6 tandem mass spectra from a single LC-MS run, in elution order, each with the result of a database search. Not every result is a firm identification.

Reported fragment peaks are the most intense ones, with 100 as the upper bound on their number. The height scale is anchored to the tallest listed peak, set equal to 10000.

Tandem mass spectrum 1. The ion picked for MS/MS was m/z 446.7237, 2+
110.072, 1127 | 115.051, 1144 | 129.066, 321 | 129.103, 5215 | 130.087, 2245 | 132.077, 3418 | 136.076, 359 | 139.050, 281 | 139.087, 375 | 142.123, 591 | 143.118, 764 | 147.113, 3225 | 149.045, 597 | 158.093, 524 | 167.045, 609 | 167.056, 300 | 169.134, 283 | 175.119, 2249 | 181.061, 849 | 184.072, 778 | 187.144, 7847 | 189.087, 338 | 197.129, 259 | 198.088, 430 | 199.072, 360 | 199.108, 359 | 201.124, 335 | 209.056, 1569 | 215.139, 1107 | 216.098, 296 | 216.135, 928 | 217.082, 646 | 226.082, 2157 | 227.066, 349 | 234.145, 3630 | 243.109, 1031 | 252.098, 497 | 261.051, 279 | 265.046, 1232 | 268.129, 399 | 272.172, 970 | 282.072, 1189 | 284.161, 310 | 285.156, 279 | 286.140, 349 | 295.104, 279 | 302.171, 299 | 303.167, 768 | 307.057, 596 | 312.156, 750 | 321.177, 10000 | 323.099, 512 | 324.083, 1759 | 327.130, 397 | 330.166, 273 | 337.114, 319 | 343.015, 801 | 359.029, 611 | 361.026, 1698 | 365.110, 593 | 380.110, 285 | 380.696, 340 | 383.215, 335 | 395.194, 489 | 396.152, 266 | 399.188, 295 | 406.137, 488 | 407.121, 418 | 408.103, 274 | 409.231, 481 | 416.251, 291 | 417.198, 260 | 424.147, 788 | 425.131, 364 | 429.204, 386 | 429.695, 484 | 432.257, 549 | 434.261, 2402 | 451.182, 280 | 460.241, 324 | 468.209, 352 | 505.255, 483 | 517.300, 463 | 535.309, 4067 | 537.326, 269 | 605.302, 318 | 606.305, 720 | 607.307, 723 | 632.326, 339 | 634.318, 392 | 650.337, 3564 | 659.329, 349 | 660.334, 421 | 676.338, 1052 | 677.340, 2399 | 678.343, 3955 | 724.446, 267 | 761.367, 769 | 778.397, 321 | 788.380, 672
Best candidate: not identified

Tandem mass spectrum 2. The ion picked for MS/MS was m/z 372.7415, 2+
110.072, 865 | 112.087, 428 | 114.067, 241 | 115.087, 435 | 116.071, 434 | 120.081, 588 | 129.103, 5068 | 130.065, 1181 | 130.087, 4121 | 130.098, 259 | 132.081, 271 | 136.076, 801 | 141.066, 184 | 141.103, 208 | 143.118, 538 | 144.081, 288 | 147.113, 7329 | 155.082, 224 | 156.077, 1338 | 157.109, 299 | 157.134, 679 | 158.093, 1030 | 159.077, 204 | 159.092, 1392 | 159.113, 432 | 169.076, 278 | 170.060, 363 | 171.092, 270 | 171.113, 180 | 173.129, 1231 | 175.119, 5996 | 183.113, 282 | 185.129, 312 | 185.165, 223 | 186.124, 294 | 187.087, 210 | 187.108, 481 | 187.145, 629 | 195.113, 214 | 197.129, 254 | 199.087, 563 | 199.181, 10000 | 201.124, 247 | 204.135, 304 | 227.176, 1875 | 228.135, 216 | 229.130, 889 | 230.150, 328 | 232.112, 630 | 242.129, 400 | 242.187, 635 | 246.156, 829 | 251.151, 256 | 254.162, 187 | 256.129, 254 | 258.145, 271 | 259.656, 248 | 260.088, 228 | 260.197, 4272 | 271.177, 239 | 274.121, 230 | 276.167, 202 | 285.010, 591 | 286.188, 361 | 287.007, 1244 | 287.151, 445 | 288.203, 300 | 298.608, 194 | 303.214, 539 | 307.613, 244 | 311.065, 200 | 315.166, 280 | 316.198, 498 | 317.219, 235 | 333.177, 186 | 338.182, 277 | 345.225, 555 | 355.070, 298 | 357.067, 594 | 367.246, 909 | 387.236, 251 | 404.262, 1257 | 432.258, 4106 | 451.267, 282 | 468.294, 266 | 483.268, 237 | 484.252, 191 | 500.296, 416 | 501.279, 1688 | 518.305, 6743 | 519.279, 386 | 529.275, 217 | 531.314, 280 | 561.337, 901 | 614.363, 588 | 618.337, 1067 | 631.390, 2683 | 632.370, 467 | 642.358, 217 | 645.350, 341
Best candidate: no peptide assigned

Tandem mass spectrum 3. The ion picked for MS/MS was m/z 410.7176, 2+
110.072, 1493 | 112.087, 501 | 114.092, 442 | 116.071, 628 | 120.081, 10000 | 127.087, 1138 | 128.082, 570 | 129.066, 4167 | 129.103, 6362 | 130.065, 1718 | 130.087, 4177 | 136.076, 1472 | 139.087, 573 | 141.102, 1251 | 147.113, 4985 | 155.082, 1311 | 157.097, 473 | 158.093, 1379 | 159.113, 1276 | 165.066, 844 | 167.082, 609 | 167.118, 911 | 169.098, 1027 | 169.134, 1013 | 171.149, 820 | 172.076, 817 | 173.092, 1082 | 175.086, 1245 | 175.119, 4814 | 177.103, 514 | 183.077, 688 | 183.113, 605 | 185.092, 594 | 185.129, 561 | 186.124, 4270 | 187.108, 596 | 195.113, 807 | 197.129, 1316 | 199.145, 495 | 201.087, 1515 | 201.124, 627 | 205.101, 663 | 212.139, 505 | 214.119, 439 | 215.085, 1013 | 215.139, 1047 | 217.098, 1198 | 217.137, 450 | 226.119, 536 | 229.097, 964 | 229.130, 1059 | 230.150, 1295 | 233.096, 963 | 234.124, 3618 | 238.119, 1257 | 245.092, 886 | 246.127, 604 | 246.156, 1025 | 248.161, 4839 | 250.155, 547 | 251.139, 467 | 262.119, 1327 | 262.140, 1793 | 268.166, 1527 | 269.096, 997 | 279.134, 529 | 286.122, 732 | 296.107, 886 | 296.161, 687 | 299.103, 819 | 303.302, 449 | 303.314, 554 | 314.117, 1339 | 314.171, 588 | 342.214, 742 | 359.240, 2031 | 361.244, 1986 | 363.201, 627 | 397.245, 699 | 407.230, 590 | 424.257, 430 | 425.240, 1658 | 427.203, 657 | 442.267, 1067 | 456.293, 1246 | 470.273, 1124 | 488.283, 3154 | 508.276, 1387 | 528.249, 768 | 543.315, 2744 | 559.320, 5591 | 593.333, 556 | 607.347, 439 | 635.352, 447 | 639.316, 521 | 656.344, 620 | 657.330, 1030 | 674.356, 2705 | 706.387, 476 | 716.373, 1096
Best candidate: NFAELAR
How sure: probable, 90%
Error: -4.0 ppm
Share of listed intensity explained: 28%
From protein: Peptidyl-prolyl cis-trans isomerase-like 1 (Ppil1, Q9D0W5)
Explained peaks: Imm-R-NH3 = 112.087, Imm-F = 120.081, y1-NH3 = 158.093, y1 = 175.119, y2-NH3 = 229.130, a2 = 234.124, b2-NH3 = 245.092, y2 = 246.156, b2 = 262.119, int(AEL-H2O) = 296.161, int(AEL) = 314.171, y3-NH3 = 342.214, y3 = 359.240, y4-H2O = 470.273, y4 = 488.283, y5 = 559.320, y6 = 706.387

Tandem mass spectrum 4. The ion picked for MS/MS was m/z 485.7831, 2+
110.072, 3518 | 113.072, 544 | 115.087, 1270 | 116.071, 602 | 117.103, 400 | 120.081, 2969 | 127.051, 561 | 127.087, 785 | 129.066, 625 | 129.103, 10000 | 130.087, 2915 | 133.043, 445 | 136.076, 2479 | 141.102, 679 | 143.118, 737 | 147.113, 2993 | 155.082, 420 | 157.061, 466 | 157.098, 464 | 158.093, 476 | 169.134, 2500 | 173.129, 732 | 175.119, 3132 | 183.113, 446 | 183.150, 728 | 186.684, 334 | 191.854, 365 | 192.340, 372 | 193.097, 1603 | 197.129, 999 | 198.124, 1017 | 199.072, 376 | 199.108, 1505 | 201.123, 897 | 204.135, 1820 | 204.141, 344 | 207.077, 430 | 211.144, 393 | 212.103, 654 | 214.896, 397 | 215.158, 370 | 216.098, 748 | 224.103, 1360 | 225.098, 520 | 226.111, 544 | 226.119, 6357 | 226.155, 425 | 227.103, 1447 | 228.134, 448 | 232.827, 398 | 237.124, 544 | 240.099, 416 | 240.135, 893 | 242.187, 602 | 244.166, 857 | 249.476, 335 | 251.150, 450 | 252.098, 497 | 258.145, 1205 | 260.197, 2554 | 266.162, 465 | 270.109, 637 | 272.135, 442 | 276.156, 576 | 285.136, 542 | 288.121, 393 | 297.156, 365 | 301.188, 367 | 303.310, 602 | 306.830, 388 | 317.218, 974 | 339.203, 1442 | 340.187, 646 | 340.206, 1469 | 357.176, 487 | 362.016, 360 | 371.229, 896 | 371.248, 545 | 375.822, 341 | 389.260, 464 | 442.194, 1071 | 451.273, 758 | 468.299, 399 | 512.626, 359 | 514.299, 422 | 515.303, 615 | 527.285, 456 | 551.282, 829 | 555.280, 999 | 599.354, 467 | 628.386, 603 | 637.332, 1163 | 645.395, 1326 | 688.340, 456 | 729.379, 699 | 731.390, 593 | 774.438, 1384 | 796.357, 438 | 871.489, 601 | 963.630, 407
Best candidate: VPETNILGK
How sure: probable, 85%
Error: +2.2 ppm
Share of listed intensity explained: 26%
From protein: Short/branched chain specific acyl-CoA dehydrogenase, mitochondrial (Acadsb, Q9DBL1)
Explained peaks: y1-H2O = 129.103, y1-NH3 = 130.087, y1 = 147.113, a2 = 169.134, b2 = 197.129, y2 = 204.135, y3 = 317.218, y6 = 645.395, y7 = 774.438, y8 = 871.489

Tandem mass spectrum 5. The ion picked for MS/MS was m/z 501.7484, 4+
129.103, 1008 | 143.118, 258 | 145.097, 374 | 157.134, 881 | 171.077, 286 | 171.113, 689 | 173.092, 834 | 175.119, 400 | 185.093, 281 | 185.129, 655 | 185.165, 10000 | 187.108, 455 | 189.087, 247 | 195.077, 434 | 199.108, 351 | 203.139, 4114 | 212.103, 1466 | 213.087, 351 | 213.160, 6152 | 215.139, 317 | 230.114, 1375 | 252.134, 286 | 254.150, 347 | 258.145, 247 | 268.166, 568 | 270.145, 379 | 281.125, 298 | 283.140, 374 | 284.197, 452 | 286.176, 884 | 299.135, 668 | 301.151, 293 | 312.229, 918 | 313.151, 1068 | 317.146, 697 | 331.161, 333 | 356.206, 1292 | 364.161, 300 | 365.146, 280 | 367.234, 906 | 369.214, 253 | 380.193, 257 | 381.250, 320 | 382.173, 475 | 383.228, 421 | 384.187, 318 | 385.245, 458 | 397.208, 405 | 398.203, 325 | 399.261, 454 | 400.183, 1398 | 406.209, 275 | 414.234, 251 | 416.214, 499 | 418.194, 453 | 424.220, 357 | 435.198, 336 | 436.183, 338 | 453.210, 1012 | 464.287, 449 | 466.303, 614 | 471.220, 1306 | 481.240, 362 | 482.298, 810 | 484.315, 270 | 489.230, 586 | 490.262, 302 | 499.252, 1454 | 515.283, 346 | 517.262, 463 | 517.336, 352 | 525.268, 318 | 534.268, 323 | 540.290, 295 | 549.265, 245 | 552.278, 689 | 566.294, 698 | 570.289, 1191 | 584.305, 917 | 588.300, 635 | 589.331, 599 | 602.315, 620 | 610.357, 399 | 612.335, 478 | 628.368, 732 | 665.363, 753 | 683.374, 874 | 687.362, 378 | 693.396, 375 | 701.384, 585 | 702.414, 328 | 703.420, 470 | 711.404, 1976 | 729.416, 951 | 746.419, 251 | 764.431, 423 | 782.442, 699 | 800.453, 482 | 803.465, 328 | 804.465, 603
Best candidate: unassigned

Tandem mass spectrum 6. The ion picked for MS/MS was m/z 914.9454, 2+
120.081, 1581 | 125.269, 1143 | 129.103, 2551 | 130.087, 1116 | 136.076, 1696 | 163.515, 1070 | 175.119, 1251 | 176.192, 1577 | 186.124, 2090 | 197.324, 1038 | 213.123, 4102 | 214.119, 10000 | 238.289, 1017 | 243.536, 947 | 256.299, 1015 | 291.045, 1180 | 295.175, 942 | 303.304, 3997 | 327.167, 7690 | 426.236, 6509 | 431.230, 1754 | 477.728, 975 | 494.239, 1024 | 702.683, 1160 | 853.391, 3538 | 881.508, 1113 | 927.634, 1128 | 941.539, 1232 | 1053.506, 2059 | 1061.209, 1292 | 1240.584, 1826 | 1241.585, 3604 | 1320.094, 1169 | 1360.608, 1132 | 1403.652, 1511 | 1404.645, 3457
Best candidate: [Acetyl]-AVNVYSTSITQETMSR
How sure: probable, 90%
Error: +4.9 ppm
Share of listed intensity explained: 32%
From protein: Microtubule-associated protein RP/EB family member 2 (Mapre2, Q8R001)
Explained peaks: Imm-Y = 136.076, y1 = 175.119, b2 = 213.123, b3 = 327.167, b4 = 426.236, y4 = 494.239, y11 = 1240.584, y12 = 1403.652

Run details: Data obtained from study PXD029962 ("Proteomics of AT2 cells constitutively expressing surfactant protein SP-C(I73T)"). In terms of species, the sample is from Mus musculus. Proteomic comparison of isolated lung alveolar type 2 cells from postnatal day 21 mice. Mice carry the surfactant protein C I73T knock-in mutation, with or without AT2-specific Emc3 deletion, and are compared with controls. The aim is to see how Emc3 loss changes the proteome altered by the mutation. Experimental condition: strain: C57BL/6J; material: isolated lung alveolar type 2 cells; genotype: Sftpc I73T knock-in with Emc3 deletion in AT2 cells (I73T/CreERT;Emc3 flox/flox). The protease used was trypsin. The instrument was Q Exactive HF, and the fragmentation method was HCD.